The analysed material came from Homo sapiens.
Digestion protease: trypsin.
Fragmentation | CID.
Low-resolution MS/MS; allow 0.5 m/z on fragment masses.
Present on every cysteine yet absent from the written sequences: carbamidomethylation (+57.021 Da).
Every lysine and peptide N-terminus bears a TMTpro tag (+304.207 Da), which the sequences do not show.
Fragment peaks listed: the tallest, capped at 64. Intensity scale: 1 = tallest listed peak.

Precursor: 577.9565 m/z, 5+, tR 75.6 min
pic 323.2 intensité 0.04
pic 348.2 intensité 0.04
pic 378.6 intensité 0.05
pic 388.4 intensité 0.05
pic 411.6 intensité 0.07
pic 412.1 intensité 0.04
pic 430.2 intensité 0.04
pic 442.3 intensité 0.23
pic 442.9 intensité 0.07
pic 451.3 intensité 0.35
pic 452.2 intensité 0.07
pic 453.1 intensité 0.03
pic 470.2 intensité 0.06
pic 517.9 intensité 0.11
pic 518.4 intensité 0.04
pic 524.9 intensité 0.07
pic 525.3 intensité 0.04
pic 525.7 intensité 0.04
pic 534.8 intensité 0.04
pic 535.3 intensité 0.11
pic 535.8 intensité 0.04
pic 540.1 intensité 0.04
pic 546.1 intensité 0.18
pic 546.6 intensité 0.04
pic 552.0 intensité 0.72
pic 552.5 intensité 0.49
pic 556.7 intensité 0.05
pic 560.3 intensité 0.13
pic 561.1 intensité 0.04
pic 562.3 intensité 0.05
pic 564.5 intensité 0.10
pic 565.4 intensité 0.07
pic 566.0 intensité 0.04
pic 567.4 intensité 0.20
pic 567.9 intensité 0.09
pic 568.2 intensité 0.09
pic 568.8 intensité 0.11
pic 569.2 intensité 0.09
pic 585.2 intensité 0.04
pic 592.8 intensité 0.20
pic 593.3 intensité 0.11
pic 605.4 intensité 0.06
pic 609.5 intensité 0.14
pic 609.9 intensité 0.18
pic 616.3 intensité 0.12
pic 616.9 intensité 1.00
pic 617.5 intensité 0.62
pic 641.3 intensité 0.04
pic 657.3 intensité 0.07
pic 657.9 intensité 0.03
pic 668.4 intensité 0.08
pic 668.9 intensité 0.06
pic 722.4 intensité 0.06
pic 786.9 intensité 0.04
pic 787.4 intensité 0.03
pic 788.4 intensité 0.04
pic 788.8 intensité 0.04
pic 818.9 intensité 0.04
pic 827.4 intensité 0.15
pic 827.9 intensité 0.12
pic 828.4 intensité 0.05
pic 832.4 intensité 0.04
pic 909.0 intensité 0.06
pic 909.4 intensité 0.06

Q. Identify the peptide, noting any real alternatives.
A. KVVVVVPNEEDWKK, probability 0.99

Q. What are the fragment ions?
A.
* 442.3 = y2²⁺
* 451.3 = y1
* 452.2 = y1 M+1
* 517.9 = b4²⁺
* 535.3 = y3²⁺
* 552.0 = y8³⁺
* 567.4 = b5²⁺
* 592.8 = y4²⁺
* 616.9 = b6²⁺
* 827.4 = y8²⁺

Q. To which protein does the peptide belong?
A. Heterogeneous nuclear ribonucleoprotein U-like protein 2 (HNRNPUL2, Q1KMD3), residues 558 to 571.

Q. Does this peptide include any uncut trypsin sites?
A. Cleavage did not occur after K1 and K13; the total is 2.

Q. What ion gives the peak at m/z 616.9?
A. m/z 616.9 represents b6²⁺, namely the first 6 residues (KVVVVV), charge 2+.